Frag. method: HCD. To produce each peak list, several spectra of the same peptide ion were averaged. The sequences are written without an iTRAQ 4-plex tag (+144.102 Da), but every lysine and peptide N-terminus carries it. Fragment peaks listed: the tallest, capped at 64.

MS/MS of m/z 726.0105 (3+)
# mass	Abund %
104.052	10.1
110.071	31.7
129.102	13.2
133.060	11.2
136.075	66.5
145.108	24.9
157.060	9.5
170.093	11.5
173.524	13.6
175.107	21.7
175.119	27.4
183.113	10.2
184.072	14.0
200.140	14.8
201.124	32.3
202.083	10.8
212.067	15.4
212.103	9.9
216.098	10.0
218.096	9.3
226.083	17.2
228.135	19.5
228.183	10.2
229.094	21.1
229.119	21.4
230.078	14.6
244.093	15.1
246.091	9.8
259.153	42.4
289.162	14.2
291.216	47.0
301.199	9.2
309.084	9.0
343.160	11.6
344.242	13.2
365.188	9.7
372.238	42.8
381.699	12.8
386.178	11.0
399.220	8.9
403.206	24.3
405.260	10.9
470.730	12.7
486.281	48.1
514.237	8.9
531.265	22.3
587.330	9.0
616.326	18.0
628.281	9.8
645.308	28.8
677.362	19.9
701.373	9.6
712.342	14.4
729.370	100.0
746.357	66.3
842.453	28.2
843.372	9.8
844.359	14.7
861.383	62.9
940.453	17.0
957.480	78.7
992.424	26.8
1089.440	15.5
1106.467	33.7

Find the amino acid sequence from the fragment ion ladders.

Neutral mass 2175.010 Da (precursor m/z 726.0105, 3+).

The y series is read from the C-terminus and starts from water plus a proton (19.018):
y1 175.119: +156.101 = R
y2 289.162: +114.043 = N
y3 403.206: +114.044 = N
y4 531.265: +128.059 = Q
y5 645.308: +114.043 = N
y6 746.357: +101.049 = T
y7 861.383: +115.026 = D
y8 992.424: +131.041 = M
y9 1106.467: +114.043 = N
Step from the last y ion to MH+: 1069.55 = an unread stretch

We read the b series from the N-terminus, starting from a proton (1.007):
b1 259.153: +258.146 = N with the terminal +144.10
b2 372.238: +113.085 = L/I
b3 486.281: +114.043 = N
b5 729.370: +243.089 = a gap consistent with D + Q, or E + N, or G + W
b6 842.453: +113.083 = L/I
b7 957.480: +115.027 = D

b 957.480 plus y 1106.467 differs from the neutral mass plus two protons by 113.08 = L/I

From these steps alone: NLN[243.089]LDLNMDTNQNNR. L stands for leucine or isoleucine, which have the same mass.

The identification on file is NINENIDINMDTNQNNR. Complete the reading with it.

The gap of 243.089 is EN, calculated 243.086.
Total: 2175.010 Da calculated, 2175.010 Da from the precursor.

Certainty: very strong
What each peak is: 104.052 (imm(M)), 145.108 (whole tag), 175.119 (y1), 200.140 (int IN-28), 201.124 (int ID-28), 216.098 (int TN), 218.096 (int NM-28), 226.083 (int NE-18), 228.135 (int IN), 229.094 (int NN), 229.119 (int ID), 244.093 (int NE), 246.091 (int NM), 259.153 (b1), 289.162 (y2), 343.160 (int NID), 344.242 (a2), 372.238 (b2), 386.178 (y3-17), 403.206 (y3), 486.281 (b3), 514.237 (y4-17), 531.265 (y4), 628.281 (y5-17), 645.308 (y5), 701.373 (a5), 712.342 (b5-17), 729.370 (b5), 746.357 (y6), 842.453 (b6), 843.372 (y7-18), 844.359 (y7-17), 861.383 (y7), 940.453 (b7-17), 957.480 (b7), 992.424 (y8), 1089.440 (y9-17), 1106.467 (y9)